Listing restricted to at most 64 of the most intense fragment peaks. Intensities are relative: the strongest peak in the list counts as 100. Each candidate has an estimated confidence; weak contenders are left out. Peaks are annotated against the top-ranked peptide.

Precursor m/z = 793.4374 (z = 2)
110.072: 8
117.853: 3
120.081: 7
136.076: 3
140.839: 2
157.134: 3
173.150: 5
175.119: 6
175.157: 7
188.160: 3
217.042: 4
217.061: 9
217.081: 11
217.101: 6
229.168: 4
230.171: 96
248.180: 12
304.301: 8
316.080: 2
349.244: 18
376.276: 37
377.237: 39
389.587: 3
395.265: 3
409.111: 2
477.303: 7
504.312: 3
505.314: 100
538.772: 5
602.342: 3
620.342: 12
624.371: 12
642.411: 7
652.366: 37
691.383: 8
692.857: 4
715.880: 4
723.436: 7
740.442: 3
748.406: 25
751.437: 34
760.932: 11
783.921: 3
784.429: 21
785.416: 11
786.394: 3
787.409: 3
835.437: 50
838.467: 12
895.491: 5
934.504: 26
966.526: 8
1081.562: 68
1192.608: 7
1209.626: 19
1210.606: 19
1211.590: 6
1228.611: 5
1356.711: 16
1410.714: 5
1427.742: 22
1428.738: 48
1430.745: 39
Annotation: 120.08 (imm. F); 230.17 (cleaved tag); 349.24 (a1); 376.28 (y1); 377.24 (b1); 477.30 (a2); 505.31 (y2); 602.34 (y3-H2O); 620.34 (y3); 624.37 (a3); 652.37 (b3); 691.38 (y4); 723.44 (a4); 748.41 (y5); 751.44 (b4); 784.43 (p-H2O^2); 835.44 (y6); 838.47 (b5); 895.49 (b6); 934.50 (y7); 966.53 (b7); 1081.56 (b8); 1192.61 (y9-NH3); 1209.63 (y9); 1210.61 (b9)
Top candidate: (tmt)-FQFVSGADEK(tmt) (high, 99%)
Modifications: a TMT 6/10/11-plex tag on the N-terminus and a TMT 6/10/11-plex tag on K10
Elemental formula: C67[13C]8H114N14[15N]2O21
Calculated monoisotopic mass: 1584.8554 Da
Share of listed intensity explained: 69%
Neutral mass: 1584.860 Da
Order not fixed by the main ion series: Q2-F3

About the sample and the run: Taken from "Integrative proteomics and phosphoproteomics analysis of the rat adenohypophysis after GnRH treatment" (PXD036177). The sample analysed here came from Rattus norvegicus. The study asks how gonadotropin-releasing hormone (GnRH) stimulation changes protein abundance and protein phosphorylation in the rat adenohypophysis, in relation to FSH synthesis and secretion. Male rats received a GnRH analog (gonadorelin) or served as negative controls, three pooled replicates per group. Samples were TMT-labelled, combined, fractionated by high-pH HPLC and analysed for the proteome and an IMAC-enriched phosphoproteome. Enzyme: trypsin. Spectra were acquired by HCD fragmentation; the instrument was Q Exactive HF.